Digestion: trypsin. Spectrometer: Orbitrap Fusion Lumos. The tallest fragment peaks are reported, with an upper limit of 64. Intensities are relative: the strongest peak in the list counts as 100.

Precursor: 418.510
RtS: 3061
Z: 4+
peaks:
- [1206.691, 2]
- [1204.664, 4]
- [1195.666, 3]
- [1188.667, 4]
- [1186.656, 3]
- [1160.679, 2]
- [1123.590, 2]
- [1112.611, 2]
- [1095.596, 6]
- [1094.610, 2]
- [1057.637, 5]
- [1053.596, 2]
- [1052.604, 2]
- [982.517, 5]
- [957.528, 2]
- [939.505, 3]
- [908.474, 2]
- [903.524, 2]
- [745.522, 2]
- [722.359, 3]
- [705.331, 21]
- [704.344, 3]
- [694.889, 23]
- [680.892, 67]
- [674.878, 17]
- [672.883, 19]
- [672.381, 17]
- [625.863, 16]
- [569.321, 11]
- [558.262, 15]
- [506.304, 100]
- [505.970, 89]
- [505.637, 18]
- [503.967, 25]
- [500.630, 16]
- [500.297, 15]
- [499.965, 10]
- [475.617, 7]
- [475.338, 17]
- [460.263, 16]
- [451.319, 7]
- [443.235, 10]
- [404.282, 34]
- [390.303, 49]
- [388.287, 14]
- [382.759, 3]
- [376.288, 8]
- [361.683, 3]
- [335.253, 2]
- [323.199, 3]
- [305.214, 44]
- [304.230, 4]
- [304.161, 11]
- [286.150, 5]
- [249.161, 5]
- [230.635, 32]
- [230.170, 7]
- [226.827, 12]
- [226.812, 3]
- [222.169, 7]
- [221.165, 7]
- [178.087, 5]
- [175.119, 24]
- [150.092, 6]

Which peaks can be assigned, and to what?
175.119 y1 +R, 304.161 y2 +E, 460.263 y3 +R, 230.635 y3 2+, 722.359 y5 +FD, 361.683 y5 2+, 404.282 b1 +(tmtpro)-V, 475.338 b3 2+ +LK(tmtpro), 286.150 y2-H2O, 443.235 y3-NH3, 558.262 y4-NH3, 704.344 y5-H2O, 705.331 y5-NH3, 569.321 y6-NH3 2+, 625.863 y7-NH3 2+, 376.288 a1, 305.214 intact tag

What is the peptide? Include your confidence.
(tmtpro)-VLK(tmtpro)FDRER, 99%

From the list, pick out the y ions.
y1, y2, y3 and y5.

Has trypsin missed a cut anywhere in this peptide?
2 found, after K3 and R6.

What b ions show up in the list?
b1 and b3.

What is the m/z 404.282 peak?
The peak at m/z 404.282 is assigned to b1, which represents the first residue (V), charge 1+.